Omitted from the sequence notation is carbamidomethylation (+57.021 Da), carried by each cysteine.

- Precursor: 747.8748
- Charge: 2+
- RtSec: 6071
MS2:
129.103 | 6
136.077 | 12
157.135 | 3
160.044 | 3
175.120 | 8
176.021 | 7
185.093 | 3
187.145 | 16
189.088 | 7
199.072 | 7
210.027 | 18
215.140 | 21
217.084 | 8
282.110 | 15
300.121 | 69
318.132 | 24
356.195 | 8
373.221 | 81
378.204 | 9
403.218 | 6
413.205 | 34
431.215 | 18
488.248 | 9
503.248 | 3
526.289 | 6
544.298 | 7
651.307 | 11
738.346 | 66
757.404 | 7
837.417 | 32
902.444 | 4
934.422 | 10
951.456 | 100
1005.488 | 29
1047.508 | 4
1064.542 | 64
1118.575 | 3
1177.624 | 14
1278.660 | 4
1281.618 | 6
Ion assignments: 136.08 -> imm(Y) | 175.12 -> y1 | 187.15 -> int TI-28 | 189.09 -> a2 | 199.07 -> b2-18 | 215.14 -> int TI | 217.08 -> b2 | 300.12 -> b3-18 | 318.13 -> b3 | 356.20 -> y3-17 | 373.22 -> y3 | 403.22 -> a4 | 413.21 -> b4-18 | 431.22 -> b4 | 488.25 -> y4 | 526.29 -> b5-18 | 544.30 -> b5 | 651.31 -> y5 | 738.35 -> y6 | 757.40 -> b7 | 837.42 -> y7 | 934.42 -> y8-17 | 951.46 -> y8 | 1047.51 -> y9-17 | 1064.54 -> y9 | 1177.62 -> y10 | 1278.66 -> y11
Top candidate: DTTILNVSYDPTR (low); DTTLLNVSYDPTR (low)
Mass alone cannot separate the I and L versions.
Measured neutral mass: 1493.735 Da

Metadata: For digestion, trypsin was used. The spectra were recorded on Q Exactive.